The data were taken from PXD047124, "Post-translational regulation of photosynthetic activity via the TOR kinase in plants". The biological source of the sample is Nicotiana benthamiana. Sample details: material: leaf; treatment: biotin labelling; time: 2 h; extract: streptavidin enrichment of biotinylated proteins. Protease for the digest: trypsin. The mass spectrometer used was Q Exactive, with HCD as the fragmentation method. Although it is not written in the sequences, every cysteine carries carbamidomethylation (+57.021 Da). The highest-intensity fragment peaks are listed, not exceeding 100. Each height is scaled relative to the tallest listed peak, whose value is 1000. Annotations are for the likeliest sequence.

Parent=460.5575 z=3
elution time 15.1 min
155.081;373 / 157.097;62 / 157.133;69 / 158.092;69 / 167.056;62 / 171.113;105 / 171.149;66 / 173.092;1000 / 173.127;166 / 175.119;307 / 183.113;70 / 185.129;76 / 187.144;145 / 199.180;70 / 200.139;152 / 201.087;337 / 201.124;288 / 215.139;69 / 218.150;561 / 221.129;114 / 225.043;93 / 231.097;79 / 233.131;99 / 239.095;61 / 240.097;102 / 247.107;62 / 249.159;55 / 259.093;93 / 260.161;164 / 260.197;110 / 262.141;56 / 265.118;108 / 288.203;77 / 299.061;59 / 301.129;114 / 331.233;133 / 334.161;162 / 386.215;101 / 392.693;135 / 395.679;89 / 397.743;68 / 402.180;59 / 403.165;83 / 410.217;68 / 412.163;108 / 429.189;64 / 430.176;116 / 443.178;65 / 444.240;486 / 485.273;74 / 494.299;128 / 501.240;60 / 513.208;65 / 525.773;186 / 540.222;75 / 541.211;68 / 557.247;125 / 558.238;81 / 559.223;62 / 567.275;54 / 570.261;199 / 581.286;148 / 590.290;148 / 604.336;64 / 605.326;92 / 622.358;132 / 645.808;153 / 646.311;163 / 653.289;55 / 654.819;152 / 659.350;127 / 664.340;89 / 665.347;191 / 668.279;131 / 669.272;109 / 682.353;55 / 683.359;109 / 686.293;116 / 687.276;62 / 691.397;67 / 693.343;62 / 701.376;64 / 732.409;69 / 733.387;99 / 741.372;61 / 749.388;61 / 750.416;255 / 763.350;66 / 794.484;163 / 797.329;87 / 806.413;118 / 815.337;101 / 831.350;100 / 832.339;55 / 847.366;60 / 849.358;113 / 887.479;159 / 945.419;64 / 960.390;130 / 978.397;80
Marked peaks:
218.150: y2
331.233: y3
494.299: y4
622.358: y5
750.416: y6
887.479: y7
444.240: y7++
525.773: y8++
590.290: y9++
654.819: y10++
201.087: b2
200.139: y2-H2O
201.124: y2-NH3
605.326: y5-NH3
733.387: y6-NH3
581.286: y9-H2O++
645.808: y10-H2O++
646.311: y10-NH3++
173.092: a2
412.163: EYH-H2O internal
429.189: YHQ internal
430.176: EYH internal
557.247: YHQQ internal
Rank 1: AEEYHQQYLAK, almost certain, 99%
Cleavages seen: 9 of 10
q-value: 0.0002
Precursor neutral mass: 1378.651 Da
Order taken from the database: A10-K11